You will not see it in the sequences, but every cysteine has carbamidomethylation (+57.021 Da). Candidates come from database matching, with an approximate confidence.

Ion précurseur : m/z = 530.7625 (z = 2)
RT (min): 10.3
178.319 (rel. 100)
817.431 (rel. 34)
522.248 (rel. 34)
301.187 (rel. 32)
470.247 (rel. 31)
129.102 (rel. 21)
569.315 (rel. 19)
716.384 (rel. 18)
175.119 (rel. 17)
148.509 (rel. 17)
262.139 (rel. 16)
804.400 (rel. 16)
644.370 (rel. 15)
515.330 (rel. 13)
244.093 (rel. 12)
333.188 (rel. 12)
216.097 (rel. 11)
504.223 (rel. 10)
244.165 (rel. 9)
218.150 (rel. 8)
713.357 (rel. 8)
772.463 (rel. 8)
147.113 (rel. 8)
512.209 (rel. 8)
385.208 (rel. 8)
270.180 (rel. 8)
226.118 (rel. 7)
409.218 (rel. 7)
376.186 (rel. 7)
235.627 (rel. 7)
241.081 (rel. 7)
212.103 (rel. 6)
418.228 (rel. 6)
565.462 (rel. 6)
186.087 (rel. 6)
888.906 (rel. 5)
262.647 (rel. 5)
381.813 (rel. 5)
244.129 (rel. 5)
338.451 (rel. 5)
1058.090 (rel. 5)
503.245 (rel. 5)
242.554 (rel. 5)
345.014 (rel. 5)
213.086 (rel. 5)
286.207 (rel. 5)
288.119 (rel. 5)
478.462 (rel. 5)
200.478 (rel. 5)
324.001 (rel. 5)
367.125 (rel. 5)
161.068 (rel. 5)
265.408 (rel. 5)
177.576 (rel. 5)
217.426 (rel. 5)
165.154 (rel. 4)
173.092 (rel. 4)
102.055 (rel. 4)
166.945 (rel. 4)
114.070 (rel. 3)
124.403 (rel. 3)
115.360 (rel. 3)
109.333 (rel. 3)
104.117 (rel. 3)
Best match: NETFVHASR (99%)
Modified residues: none; Elemental formula: C45H69N15O15; Theoretical neutral mass: 1059.5098 Da; Precursor error: +0.7 ppm; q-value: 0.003; Neutral mass: 1059.510 Da; Residues the ladder does not order: N1-E2, A7-S8
Fragment ions:
175.119 y1
333.188 y3
470.247 y4
235.627 y4^2+
569.315 y5
716.384 y6
817.431 y7
409.218 y7^2+
244.093 b2
216.097 a2
522.248 parent-NH3^2+
102.055 immonium E
Probably mixed in: TADKEAIVGR (2+), giving b2 173.092, b3 288.119, y5 515.330, y6 644.370, y7 772.463

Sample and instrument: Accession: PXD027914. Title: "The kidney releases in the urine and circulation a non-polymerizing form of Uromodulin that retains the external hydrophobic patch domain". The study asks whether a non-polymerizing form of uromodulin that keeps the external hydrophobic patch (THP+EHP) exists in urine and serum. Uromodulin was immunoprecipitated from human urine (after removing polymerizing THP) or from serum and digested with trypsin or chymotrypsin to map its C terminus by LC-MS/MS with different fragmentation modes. Sample conditions: organism: Homo sapiens; method: Orbitrap Fusion Lumos, trypsin digest, EThcD. Protease used: trypsin. Note that fragmentation was by HCD.